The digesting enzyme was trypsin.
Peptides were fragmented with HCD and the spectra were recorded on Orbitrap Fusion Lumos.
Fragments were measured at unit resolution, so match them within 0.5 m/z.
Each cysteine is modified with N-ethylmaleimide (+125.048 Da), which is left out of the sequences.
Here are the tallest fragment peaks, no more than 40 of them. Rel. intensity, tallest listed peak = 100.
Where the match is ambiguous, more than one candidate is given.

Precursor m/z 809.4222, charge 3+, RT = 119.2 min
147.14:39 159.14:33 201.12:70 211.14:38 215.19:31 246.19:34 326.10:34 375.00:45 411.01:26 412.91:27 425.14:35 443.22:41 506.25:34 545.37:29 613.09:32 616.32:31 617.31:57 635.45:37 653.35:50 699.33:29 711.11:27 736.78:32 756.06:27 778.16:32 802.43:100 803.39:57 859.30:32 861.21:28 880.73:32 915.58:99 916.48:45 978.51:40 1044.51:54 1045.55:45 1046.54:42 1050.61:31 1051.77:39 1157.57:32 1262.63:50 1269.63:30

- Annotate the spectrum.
  147.14,y1
246.19,y2
545.37,y5
616.32,y6
802.43,y8
915.58,y9
1044.51,y10
201.12,b2
443.22,b4
653.35,b6
978.51,b8
1269.63,b10
635.45,b10 2+
756.06,b12 2+
1157.57,y11 or y20 2+
803.39,y8 iso1
916.48,y9 iso1
1045.55,y10 iso1

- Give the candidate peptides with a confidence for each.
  {"LSLEPLPCYQLELDAAVAEVK": "99%"}

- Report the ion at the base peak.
  The peak at m/z 802.43 is y8: the last 8 residues (DAAVAEVK), charge 1+.

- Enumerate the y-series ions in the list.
  y1, y2, y5, y6, y8, y9 and y10.

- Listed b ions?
  b2, b4, b6, b8, b10 and b12.

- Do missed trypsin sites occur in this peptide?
  Missed cleavages: none.